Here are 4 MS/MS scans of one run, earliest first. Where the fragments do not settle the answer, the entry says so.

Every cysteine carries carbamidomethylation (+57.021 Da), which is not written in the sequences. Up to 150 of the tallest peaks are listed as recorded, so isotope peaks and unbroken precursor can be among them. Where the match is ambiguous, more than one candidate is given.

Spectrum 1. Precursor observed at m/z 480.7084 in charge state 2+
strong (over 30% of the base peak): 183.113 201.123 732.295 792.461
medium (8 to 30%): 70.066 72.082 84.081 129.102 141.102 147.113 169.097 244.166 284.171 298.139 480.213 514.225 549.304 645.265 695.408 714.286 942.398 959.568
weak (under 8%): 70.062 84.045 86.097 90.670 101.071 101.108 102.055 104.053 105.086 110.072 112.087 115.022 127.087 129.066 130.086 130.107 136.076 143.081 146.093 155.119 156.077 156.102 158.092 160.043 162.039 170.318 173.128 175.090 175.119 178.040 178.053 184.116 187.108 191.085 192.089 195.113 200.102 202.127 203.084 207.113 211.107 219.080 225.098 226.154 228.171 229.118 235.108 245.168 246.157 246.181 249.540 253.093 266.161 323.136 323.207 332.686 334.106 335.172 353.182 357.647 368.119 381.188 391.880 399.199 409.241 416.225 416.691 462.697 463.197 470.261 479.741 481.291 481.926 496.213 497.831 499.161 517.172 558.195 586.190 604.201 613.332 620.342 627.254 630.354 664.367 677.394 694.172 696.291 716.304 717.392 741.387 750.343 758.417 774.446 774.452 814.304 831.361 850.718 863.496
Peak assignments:
732.295 y6
201.123 a2
284.171 y2
514.225 y4
147.113 y1
645.265 y5
72.082 immonium V
129.102 y1-18
298.139 b3-18
714.286 y6-18
84.081 immonium K-17
211.107 b2-18
110.072 immonium H
229.118 b2
496.213 y4-18
104.053 immonium M
399.199 y3
102.055 a1
266.161 y2-18
202.127 a2 M+1
130.086 y1-17
84.045 immonium E-18
357.647 y6-18^2+
323.136 y5^2+
368.119 int(DDH)
101.108 immonium K
627.254 y5-18
334.106 int(SMD)
499.161 int(MDDH)
814.304 b7
381.188 y3-18
831.361 y7
130.107 y1-18 M+1
Peptide: EVSMDDHK
How sure: 0.95
Other candidates: none
Neutral mass: 959.402 Da

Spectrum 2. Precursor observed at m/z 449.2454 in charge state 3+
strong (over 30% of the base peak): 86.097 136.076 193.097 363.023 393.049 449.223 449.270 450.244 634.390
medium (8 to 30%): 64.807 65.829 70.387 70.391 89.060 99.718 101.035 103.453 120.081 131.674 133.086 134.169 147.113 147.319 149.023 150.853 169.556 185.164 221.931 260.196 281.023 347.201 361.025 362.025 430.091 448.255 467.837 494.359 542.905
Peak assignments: no ion series assigned
Peptide: no confident match
Neutral mass: 1344.714 Da

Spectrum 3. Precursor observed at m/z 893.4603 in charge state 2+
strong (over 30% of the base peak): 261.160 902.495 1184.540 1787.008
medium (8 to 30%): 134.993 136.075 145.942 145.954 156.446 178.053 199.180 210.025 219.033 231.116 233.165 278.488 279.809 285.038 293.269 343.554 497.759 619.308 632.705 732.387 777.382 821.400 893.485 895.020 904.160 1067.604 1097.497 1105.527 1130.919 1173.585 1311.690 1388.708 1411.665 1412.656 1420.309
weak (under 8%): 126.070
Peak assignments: no ion series assigned
Peptide: unknown
Neutral mass: 1784.906 Da

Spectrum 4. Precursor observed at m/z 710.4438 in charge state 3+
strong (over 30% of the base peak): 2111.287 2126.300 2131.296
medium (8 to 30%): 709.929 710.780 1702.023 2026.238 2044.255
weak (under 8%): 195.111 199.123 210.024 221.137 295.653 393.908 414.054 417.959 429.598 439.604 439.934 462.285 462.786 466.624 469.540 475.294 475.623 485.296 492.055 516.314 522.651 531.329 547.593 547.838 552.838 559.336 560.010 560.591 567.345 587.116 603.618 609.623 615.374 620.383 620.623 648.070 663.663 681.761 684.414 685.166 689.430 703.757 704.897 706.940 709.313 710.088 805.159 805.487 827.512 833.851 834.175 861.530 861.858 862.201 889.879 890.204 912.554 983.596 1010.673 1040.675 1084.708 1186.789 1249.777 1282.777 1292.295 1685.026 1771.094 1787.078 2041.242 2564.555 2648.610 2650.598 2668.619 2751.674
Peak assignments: no ion series assigned
Peptide: no peptide assigned
Neutral mass: 2128.310 Da

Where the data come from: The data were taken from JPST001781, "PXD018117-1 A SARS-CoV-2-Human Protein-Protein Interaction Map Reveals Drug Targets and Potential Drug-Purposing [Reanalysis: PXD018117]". Affinity-purification mass spectrometry was used to map physical interactions between 26 SARS-CoV-2 proteins, used as baits, and human host proteins in cultured human cells, to find druggable host factors. The protease used was trypsin. Spectra were acquired on Q Exactive Plus.